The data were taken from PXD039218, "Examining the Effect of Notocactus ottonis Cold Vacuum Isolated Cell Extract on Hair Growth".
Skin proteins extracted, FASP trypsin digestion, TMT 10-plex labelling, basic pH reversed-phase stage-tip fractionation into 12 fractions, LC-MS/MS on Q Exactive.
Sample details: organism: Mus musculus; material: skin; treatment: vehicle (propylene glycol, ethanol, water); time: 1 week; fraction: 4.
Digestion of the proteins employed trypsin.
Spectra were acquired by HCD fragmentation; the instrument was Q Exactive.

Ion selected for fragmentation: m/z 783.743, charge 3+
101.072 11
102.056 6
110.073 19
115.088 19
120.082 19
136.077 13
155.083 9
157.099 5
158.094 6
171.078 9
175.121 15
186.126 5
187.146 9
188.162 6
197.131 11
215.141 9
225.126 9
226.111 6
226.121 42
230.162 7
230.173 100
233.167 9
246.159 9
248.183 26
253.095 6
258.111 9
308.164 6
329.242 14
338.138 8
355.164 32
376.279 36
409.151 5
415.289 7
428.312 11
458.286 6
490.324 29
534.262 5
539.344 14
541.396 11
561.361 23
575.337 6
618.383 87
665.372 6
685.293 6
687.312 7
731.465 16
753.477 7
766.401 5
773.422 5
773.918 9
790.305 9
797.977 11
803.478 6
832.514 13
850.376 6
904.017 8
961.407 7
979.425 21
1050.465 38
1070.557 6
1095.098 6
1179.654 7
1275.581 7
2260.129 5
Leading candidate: LFSSHDYEAPQEITLGANK[+229.1629]
Est. probability: 99%
Modifications: a TMT 6/10/11-plex tag on K19 | Theoretical neutral mass: 2348.1851 Da | Intensity explained: 55% | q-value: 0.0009 | Source protein: Peptidyl-prolyl cis-trans isomerase FKBP10 (Fkbp10, Q61576) | Location: 415-433
Assignments: tag ion 230.17; y4 618.38; b9 1050.47; y1 376.28; internal-PQE 355.16; y2 490.32; y3 561.36; b8 979.43; immonium F 120.08; immonium H 110.07; y5 731.47; y6 832.51; immonium Y 136.08; immonium Q 101.07; a2 233.17; b11 1275.58; b8-H2O 961.41; b6 687.31; immonium E 102.06; b7 850.38